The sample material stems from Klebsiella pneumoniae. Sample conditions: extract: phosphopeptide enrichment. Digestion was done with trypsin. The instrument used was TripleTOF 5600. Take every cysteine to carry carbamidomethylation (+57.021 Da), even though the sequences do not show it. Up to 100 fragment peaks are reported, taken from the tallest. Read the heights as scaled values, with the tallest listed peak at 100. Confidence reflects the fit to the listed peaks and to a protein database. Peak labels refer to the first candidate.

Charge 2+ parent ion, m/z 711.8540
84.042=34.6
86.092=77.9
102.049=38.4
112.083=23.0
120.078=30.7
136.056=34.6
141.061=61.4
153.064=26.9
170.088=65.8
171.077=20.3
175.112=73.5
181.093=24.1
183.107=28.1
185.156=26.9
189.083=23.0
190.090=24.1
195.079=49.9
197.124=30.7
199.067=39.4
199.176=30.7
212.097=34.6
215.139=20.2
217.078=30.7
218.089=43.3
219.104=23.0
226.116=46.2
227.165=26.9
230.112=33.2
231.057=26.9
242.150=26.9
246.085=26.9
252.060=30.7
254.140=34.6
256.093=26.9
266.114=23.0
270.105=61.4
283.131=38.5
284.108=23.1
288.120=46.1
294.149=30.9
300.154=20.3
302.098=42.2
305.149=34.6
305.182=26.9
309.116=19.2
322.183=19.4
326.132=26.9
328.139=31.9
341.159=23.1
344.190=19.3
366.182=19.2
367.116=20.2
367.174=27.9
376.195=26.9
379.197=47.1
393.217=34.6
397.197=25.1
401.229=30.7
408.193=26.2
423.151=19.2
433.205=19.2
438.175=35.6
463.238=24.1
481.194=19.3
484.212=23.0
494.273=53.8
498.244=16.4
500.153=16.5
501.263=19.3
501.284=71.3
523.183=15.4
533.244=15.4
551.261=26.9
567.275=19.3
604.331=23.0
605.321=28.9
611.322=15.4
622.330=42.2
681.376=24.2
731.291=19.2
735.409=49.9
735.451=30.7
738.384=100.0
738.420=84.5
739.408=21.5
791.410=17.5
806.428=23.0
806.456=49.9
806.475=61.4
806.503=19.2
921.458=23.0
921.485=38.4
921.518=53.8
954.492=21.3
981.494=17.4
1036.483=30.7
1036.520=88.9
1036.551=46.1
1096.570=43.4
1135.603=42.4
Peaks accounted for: 322.183 y2; 494.273 y4; 622.330 y5; 735.409 y6; 806.456 y7; 921.485 y8; 1036.520 y9; 288.120 b3; 376.195 y3-NH3; 604.331 y5-H2O; 270.105 b3-H2O; 484.212 b5-H2O; 120.078 imm. F
Interpretation: ASEVDDALQTAFR - confident, 99%
Elemental formula: C60H95N17O23
Intensity explained: 17%
Cleavages seen: 8 of 12
Observed mass: 1421.693 Da
Residues whose order the peaks leave open: A1-E3, T10-A11, F12-R13